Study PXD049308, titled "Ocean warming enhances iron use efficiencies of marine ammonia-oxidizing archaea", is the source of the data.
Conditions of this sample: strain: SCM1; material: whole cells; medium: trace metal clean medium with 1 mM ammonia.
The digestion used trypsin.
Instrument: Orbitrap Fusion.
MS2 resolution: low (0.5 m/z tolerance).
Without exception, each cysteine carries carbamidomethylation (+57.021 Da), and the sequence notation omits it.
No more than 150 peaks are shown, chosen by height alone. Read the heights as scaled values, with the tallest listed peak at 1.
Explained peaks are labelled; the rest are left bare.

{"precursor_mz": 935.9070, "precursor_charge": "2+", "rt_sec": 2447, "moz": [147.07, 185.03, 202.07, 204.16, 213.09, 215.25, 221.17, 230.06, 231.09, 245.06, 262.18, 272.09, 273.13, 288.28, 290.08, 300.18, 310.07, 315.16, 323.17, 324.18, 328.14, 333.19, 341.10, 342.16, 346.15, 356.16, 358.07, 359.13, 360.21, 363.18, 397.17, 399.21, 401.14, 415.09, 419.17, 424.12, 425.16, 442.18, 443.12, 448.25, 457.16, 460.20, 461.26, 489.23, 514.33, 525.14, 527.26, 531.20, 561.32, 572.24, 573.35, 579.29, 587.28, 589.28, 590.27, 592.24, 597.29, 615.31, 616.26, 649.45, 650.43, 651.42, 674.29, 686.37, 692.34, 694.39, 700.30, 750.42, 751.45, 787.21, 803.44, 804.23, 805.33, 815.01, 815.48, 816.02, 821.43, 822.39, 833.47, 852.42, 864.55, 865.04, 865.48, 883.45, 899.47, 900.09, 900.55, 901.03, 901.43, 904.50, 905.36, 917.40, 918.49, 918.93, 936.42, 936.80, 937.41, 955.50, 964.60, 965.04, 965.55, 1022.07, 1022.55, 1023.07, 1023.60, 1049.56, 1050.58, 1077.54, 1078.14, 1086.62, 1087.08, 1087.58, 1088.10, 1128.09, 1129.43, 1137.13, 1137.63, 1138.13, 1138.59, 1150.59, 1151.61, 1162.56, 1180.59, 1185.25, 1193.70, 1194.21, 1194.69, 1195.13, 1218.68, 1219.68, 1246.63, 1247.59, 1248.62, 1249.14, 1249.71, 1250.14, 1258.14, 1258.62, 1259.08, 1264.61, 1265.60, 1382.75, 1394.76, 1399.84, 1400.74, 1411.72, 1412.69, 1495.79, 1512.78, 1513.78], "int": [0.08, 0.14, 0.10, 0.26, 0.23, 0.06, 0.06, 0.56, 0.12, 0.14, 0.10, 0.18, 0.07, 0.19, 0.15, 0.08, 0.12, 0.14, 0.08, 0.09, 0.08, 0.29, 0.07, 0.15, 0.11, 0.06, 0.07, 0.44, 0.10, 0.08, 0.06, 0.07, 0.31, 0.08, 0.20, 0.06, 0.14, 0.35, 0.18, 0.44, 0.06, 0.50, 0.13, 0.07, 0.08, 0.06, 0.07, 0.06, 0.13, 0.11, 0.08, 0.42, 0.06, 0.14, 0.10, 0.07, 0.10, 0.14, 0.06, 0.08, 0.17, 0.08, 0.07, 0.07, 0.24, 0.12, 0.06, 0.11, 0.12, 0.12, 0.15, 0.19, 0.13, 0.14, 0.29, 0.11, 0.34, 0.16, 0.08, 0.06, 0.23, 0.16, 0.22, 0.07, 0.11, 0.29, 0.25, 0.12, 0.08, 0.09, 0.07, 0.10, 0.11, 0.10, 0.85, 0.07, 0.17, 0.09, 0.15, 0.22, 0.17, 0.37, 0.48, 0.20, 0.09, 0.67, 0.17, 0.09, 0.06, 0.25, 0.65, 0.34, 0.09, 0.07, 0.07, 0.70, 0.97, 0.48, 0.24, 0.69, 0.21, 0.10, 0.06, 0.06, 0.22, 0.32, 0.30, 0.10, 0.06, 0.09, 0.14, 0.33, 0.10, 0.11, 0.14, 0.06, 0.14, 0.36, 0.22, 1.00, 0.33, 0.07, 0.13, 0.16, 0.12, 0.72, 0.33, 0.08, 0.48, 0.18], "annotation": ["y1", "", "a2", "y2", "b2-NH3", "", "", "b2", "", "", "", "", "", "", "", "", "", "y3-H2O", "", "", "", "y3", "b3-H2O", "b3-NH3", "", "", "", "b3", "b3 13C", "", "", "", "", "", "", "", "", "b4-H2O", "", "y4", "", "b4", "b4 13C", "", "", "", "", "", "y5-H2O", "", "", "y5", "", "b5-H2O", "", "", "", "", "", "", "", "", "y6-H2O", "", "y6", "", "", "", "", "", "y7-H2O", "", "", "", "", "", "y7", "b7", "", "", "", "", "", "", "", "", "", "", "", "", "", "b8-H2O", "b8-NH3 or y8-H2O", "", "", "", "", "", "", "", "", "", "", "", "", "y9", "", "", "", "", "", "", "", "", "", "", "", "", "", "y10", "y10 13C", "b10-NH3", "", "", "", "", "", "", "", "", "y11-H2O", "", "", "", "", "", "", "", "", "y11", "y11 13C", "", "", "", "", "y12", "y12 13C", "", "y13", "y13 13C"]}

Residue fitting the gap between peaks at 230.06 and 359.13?
The gap is 129.07, which matches glutamate (E), residue mass 129.04.

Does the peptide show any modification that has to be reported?
No, none.

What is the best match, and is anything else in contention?
NDETFNTIDELMDEGK (prob. 99%)

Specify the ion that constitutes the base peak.
The peak at m/z 1264.61 is assigned to y11, which represents the last 11 residues (NTIDELMDEGK), charge 1+.